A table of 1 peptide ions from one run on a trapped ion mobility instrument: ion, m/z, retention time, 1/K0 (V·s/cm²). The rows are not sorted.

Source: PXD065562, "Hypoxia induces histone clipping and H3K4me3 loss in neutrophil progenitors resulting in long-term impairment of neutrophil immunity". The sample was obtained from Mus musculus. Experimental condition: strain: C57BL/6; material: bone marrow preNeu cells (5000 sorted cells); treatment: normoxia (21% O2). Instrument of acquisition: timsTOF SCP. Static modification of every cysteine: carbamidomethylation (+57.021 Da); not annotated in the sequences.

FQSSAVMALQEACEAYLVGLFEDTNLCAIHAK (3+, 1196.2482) RT 30.2 min; 1/K0 = 1.392